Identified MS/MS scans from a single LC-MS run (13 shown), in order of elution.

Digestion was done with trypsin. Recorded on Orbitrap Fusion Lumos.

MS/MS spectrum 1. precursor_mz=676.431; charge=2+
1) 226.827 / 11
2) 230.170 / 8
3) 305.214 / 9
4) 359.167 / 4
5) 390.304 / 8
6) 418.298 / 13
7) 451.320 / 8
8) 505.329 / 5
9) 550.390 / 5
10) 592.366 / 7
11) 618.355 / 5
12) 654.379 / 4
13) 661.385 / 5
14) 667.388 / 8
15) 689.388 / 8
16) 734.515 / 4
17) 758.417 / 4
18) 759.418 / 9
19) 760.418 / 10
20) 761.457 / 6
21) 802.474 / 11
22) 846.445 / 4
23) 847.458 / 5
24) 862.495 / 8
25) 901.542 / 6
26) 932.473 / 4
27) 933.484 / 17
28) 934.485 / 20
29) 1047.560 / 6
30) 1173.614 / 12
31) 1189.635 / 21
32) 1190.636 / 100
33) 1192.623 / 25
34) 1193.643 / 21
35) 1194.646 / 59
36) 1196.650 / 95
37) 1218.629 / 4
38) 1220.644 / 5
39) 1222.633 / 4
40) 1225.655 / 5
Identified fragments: tag ion 305.214; y1 451.320; y2 550.390; b3 618.355; b4 689.388; y4 734.515; b5 802.474; b6 901.542
Likeliest peptide: (tmtpro)-NAQAIVK(tmtpro)
Confidence in the match: fairly confident, 90%
Calculated mass: 1350.8480 Da
Explained intensity: 10%
Residues whose order the peaks leave open: N1-Q3

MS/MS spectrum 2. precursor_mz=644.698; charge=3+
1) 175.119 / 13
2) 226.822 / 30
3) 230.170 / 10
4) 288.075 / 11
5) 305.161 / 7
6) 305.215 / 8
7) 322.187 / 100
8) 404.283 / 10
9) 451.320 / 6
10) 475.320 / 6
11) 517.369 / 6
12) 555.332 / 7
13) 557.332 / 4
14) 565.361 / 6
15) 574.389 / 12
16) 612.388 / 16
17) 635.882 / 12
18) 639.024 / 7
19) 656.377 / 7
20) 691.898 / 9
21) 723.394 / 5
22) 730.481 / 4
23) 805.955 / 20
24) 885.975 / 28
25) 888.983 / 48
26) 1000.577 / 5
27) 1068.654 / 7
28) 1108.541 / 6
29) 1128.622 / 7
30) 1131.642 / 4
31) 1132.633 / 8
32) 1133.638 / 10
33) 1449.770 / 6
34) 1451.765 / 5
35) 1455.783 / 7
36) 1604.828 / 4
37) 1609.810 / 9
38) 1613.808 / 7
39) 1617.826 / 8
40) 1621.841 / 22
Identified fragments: y1 175.119; y2-NH3 305.161; tag ion 305.215; y2 322.187; b5(2+) 555.332; precursor-NH3(3+) 639.024; b7(2+) 656.377; b8(2+) 691.898; b10(2+) 805.955; y10 1108.541
Likeliest peptide: (tmtpro)-SK(tmtpro)NGNTTAIDFR
Confidence in the match: confident, 99%
Calculated mass: 1931.0722 Da
Explained intensity: 36%
Residues whose order the peaks leave open: S1-K2, N3-N5, I9-D10

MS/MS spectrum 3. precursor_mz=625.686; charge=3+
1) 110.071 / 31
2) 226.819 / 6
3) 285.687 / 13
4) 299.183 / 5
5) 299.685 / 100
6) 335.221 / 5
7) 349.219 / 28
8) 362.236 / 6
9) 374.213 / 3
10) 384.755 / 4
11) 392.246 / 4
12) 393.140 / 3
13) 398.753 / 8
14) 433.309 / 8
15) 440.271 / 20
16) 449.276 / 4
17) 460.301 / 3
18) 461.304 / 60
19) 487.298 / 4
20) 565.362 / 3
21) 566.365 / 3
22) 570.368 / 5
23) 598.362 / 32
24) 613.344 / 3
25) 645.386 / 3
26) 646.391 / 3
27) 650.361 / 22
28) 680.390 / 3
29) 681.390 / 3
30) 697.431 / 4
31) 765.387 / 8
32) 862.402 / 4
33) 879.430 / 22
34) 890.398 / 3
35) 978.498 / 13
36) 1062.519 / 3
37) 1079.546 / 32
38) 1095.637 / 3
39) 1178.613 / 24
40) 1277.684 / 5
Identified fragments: H immonium 110.071; b3(2+) 299.685; b4(2+) 349.219; b1 362.236; y3 374.213; internal NDY 393.140; b5(2+) 398.753; a2 433.309; b6-H2O(2+) 440.271; b6(2+) 449.276; b2 461.304; y4 487.298; a3 570.368; b3 598.362; b9(2+) 613.344; y5 650.361; b4 697.431; y6 765.387; y7-NH3 862.402; y7 879.430; y8 978.498; y9-NH3 1062.519; y9 1079.546; y10 1178.613; y11 1277.684
Likeliest peptide: (tmtpro)-GVHVVTVNDYLAQR
Confidence in the match: confident, 99%
Calculated mass: 1874.0335 Da
Explained intensity: 87%
Residues whose order the peaks leave open: A12-R14

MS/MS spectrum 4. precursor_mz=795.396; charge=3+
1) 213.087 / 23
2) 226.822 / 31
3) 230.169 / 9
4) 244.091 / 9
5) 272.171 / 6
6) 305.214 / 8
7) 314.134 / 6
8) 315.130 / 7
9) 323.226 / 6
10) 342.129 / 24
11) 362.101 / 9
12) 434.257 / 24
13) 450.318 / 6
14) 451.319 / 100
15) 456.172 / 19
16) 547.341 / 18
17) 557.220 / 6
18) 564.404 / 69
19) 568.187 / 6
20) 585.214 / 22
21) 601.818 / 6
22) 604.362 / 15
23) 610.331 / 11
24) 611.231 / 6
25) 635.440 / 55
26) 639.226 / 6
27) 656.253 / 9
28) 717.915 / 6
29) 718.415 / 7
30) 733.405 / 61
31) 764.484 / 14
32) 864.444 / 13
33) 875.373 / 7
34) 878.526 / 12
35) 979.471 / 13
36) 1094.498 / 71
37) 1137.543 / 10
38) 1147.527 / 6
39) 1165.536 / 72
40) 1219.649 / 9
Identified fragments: internal PD 213.087; internal EN 244.091; tag ion 305.214; internal NEA 315.130; internal PDE 342.129; internal MDD 362.101; b1 434.257; y1 451.319; internal PDEN 456.172; b2 547.341; y2 564.404; internal PDENE 585.214; y8-NH3(2+) 601.818; b3 604.362; y8(2+) 610.331; y3 635.440; internal PDENEA 656.253; b4 733.405; y4 764.484; b5 864.444; y5 878.526; b6 979.471; b7 1094.498; a8 1137.543; b8-H2O 1147.527; b8 1165.536; y8 1219.649
Likeliest peptide: (tmtpro)-ELGEMDDAPDENEALK(tmtpro)
Confidence in the match: confident, 99%
Calculated mass: 2383.1710 Da
Explained intensity: 87%
Residues whose order the peaks leave open: P9-E11

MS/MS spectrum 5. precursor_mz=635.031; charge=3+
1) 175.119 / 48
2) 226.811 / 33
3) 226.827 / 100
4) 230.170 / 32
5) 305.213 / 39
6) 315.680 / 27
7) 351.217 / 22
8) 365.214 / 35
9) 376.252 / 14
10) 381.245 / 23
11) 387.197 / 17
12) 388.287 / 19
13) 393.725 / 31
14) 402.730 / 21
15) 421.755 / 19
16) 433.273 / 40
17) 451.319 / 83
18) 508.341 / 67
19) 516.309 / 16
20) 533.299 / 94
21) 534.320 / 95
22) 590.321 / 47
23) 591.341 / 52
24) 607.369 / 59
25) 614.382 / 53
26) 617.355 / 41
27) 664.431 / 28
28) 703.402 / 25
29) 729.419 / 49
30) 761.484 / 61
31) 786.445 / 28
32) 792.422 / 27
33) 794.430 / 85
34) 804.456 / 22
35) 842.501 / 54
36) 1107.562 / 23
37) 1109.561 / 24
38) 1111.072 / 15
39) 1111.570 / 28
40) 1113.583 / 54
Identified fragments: tag ion 305.213; y4(2+) 421.755; y1 451.319; b3 590.321; y2 614.382; b4 703.402; b5-H2O 786.445; b5 804.456; y4 842.501
Likeliest peptide: (tmtpro)-GNNLTVSADLYK(tmtpro)
Confidence in the match: confident, 99%
Calculated mass: 1902.0708 Da
Explained intensity: 22%
Residues whose order the peaks leave open: G1-N3, V6-A8, D9-L10

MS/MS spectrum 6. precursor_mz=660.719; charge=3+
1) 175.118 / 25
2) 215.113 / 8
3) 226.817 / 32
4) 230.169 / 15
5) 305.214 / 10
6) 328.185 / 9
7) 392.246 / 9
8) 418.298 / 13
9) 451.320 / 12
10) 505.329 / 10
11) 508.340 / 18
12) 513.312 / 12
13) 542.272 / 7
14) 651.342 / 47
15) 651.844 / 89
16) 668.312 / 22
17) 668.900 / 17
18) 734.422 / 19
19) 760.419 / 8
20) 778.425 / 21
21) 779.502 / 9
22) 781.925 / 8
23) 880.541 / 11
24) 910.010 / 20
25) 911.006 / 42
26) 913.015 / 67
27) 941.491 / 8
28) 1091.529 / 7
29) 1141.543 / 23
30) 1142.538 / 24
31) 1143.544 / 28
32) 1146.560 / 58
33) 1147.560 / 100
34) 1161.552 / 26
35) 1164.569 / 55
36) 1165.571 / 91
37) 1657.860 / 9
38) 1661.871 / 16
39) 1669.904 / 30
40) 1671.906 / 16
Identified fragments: y1 175.118; tag ion 305.214; b1 418.298; y4 513.312; b6(2+) 668.900; b7(2+) 734.422; y10(2+) 781.925
Likeliest peptide: (tmtpro)-LLDK(tmtpro)EEMPLQR
Confidence in the match: fairly confident, 90%
Calculated mass: 1979.1371 Da
Explained intensity: 10%
Residues whose order the peaks leave open: L2-E6, P8-Q10

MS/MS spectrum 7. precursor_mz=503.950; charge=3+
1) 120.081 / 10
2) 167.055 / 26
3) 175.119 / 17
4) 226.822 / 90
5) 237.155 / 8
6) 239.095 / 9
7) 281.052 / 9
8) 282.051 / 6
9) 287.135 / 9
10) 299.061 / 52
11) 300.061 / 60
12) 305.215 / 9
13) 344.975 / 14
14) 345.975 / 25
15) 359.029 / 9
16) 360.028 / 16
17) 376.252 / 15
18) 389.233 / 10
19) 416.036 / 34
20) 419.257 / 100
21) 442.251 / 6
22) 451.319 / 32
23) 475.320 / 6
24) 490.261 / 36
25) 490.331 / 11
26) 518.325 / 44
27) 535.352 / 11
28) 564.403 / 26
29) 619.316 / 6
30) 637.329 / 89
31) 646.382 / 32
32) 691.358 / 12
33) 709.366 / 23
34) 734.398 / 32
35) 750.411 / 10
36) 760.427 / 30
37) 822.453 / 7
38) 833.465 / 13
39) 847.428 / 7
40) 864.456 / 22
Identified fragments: F immonium 120.081; y1 175.119; y2-NH3 287.135; tag ion 305.215; b1 419.257; y4 490.261; a2 490.331; b2 518.325; y5-H2O 619.316; y5 637.329; b3 646.382; y6 750.411; b4 760.427; y7-NH3 847.428; y7 864.456
Likeliest peptide: (tmtpro)-NVQNIFSVER
Confidence in the match: confident, 99%
Calculated mass: 1508.8272 Da
Explained intensity: 44%
Residues whose order the peaks leave open: S7-E9

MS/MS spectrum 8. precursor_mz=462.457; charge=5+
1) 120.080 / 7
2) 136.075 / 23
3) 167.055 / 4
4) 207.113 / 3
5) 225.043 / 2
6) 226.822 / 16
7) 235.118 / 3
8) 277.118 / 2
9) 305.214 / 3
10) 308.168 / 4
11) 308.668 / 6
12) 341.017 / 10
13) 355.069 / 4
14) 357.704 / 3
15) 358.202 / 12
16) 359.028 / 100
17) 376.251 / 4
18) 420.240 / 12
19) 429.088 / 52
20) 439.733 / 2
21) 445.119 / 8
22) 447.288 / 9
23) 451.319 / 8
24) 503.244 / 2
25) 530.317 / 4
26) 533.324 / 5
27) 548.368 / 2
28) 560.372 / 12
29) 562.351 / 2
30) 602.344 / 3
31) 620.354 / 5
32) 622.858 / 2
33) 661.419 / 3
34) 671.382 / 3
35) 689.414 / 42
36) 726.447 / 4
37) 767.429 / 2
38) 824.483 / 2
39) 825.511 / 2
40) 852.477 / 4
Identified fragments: F immonium 120.080; tag ion 305.214; b1 420.240; y1 451.319; y6(2+) 530.317; b2 533.324; y2-NH3 562.351; b3-H2O 602.344; b3 620.354; y8(2+) 622.858; y9(2+) 671.382; y3 726.447; b4 767.429; y4 825.511
Likeliest peptide: (tmtpro)-DISFEAPNAPHVFQK(tmtpro)
Confidence in the match: fairly confident, 90%
Calculated mass: 2307.2509 Da
Explained intensity: 15%
Residues whose order the peaks leave open: E5-A6, N8-A9, P10-H11, F13-Q14

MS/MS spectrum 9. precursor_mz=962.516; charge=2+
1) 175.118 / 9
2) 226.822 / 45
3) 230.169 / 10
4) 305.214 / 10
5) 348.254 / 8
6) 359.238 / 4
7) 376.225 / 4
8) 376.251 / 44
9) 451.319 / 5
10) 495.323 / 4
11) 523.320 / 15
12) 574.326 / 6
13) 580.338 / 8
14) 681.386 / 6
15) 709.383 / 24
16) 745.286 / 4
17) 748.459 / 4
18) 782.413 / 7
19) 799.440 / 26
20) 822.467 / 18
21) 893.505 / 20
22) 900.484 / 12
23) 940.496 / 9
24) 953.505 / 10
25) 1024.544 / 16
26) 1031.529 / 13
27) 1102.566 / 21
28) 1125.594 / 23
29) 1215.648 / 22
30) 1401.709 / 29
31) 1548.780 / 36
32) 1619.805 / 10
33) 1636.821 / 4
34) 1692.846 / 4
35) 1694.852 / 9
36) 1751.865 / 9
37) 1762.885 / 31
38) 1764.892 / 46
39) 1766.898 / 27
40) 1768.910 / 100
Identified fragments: y1 175.118; tag ion 305.214; a1 348.254; y3 359.238; b1 376.251; a2 495.323; b2 523.320; y5 574.326; b3 580.338; a4 681.386; b4 709.383; y7-NH3 782.413; y7 799.440; b5 822.467; b6 893.505; y8 900.484; precursor-H2O(2+) 953.505; b7 1024.544; y9 1031.529; y10 1102.566; b8 1125.594; y11 1215.648; y13 1401.709; y14 1548.780; b13-NH3 1619.805; b13 1636.821
Likeliest peptide: (tmtpro)-AFGELAMTPQSQALR
Confidence in the match: confident, 99%
Calculated mass: 1923.0209 Da
Explained intensity: 57%
Residues whose order the peaks leave open: P9-Q10, S11-Q12

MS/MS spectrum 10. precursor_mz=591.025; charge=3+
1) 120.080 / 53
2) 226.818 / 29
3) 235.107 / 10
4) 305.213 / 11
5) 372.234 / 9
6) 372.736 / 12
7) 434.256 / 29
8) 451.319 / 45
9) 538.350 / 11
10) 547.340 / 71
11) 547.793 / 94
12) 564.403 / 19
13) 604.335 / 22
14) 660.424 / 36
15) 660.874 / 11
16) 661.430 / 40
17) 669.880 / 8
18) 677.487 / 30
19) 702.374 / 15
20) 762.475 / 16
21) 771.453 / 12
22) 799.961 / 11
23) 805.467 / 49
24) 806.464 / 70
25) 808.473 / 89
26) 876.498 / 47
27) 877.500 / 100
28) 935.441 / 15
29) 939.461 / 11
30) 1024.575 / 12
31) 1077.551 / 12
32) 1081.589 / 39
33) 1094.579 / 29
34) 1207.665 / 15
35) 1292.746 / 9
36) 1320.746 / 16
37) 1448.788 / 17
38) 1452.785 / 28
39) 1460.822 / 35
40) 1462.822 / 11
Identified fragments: F immonium 120.080; tag ion 305.213; b1 434.256; y1 451.319; b6(2+) 547.793; y2 564.403; b7(2+) 604.335; b8(2+) 660.874; y3 677.487; b3-NH3 702.374; b6-NH3 1077.551; b6 1094.579; b7 1207.665; a8 1292.746; b8 1320.746
Likeliest peptide: (tmtpro)-ERELFDLIK(tmtpro)
Confidence in the match: confident, 98%
Calculated mass: 1770.0537 Da
Explained intensity: 34%
Residues whose order the peaks leave open: R2-D6

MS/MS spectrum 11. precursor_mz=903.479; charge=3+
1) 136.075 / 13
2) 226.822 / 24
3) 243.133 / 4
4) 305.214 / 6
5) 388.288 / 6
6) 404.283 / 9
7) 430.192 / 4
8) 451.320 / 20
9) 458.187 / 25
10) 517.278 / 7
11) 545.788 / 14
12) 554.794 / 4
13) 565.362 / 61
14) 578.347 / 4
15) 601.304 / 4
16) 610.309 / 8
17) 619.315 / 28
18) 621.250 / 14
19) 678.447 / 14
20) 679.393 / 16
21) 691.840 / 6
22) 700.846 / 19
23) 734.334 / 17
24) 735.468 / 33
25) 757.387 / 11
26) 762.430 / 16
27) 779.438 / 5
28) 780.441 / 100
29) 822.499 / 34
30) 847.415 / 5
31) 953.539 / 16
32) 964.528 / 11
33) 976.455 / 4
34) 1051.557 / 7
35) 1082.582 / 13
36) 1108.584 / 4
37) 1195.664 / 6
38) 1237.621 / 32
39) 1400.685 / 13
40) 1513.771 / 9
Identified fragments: Y immonium 136.075; internal LE 243.133; tag ion 305.214; b1 404.283; y1 451.320; internal PSSGE 458.187; y2 565.362; b3 578.347; internal PSSGEY 621.250; y3 678.447; b4 679.393; y4 735.468; b5-H2O 762.430; b5 780.441; y5 822.499; y6 953.539; b7 964.528; b8 1051.557; y7 1082.582; b9 1108.584; y8 1195.664; b10 1237.621; b11 1400.685; b12 1513.771
Likeliest peptide: (tmtpro)-VSSTTPSSGEYLLEMSGINK(tmtpro)
Confidence in the match: confident, 99%
Calculated mass: 2707.4235 Da
Explained intensity: 74%
Residues whose order the peaks leave open: P6-S7

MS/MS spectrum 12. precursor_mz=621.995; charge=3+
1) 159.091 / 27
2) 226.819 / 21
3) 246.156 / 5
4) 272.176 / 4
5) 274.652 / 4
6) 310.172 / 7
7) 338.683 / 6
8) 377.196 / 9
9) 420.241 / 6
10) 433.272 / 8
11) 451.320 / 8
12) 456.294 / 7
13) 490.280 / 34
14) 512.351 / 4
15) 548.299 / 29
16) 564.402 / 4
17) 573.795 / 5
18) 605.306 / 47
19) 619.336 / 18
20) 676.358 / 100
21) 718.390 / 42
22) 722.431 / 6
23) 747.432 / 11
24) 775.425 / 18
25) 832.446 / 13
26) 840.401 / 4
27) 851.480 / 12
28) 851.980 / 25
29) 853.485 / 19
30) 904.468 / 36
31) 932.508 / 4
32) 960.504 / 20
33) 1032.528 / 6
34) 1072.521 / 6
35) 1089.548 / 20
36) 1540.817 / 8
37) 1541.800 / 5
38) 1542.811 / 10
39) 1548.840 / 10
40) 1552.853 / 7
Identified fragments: W immonium 159.091; y2 246.156; y3 377.196; b1 433.272; y4 490.280; b2 548.299; y5 605.306; b3 619.336; b4 676.358; y6 718.390; a5 747.432; b5 775.425; b6 832.446; y7 904.468; a7 932.508; b7 960.504; y8 1032.528; y9-NH3 1072.521; y9 1089.548
Likeliest peptide: (tmtpro)-QDAGVGQWIDLMAR
Confidence in the match: confident, 99%
Calculated mass: 1862.9634 Da
Explained intensity: 71%
Residues whose order the peaks leave open: A13-R14

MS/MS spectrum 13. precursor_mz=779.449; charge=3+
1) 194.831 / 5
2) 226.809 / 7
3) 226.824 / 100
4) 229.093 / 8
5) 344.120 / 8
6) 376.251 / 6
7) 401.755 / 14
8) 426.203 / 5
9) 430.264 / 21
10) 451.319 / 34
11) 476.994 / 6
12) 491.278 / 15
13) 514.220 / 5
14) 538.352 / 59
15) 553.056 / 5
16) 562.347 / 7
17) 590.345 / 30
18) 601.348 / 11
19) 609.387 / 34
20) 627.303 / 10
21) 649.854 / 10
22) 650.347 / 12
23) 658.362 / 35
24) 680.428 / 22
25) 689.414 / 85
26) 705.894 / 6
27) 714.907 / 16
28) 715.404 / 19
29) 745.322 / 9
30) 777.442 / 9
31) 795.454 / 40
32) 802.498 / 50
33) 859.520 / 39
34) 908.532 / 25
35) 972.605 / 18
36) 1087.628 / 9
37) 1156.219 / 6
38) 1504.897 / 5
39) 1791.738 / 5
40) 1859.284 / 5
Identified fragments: internal NN 229.093; internal DNN 344.120; b1 376.251; y1 451.319; b2 491.278; y2 538.352; a3 562.347; b3 590.345; y3 609.387; y4 680.428; b4 689.414; y5-H2O 777.442; y5 795.454; b5 802.498; b6 859.520; y6 908.532; b7 972.605; b8 1087.628
Likeliest peptide: (tmtpro)-ADVVLGLDNNLLDAASK(tmtpro)
Confidence in the match: confident, 99%
Calculated mass: 2335.3244 Da
Explained intensity: 61%
Residues whose order the peaks leave open: N9-L11